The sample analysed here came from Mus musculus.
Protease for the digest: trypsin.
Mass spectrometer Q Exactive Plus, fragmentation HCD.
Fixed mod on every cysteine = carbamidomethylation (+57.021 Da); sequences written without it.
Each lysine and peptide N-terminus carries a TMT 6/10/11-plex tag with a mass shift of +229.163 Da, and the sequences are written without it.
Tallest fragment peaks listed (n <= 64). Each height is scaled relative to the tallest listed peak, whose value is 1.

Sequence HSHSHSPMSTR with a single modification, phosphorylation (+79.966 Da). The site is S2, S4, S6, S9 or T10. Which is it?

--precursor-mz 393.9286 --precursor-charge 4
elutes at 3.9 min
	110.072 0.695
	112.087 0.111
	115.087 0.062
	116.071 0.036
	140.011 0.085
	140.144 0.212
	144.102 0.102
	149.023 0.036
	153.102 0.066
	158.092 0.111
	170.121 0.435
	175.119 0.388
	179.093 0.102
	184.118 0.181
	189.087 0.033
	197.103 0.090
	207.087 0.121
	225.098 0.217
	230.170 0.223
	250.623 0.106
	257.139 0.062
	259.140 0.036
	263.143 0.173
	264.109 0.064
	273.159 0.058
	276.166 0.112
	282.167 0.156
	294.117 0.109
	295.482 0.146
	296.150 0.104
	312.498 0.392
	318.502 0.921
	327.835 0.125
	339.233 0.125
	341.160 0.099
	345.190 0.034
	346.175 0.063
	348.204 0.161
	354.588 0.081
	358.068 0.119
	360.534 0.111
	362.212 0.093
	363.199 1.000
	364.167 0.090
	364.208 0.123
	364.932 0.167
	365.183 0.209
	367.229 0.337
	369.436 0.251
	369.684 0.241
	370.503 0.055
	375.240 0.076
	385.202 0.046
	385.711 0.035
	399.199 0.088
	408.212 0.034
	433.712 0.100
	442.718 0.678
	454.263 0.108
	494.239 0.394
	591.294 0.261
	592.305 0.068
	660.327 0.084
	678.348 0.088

A fit to b5^2+ at 408.212 and b4 at 678.348 is obtained with S6 and not with S4. The signal assigned to y3 at 363.199, y4 at 494.239 and y5 at 591.294 is compatible with S6 and not with S9. The fragment evidence, b5^2+ at 408.212, b2 at 454.263 and b4 at 678.348, agrees with S6 but not with S2. So it is S6: HSHSHS[Phospho]PMSTR.

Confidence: probable
What each peak is:
* 363.199 = y3
* 110.072 = Imm-H
* 442.718 = b6-H3PO4^2+
* 494.239 = y4
* 175.119 = y1
* 367.229 = b1
* 591.294 = y5
* 369.436 = parent-H3PO4^4+
* 369.684 = parent-H3PO4^4+ M+1
* 230.170 = intact tag
* 225.098 = internal SH
* 184.118 = b1^2+
* 339.233 = a1
* 207.087 = internal SH-H2O
* 276.166 = y2
* 158.092 = y1-NH3
* 112.087 = Imm-R-NH3
* 454.263 = b2
* 296.150 = y5^2+
* 197.103 = internal SH-CO
* 678.348 = b4
* 346.175 = y3-NH3
* 259.140 = y2-NH3
* 345.190 = y3-H2O
* 408.212 = b5^2+
* 189.087 = internal ST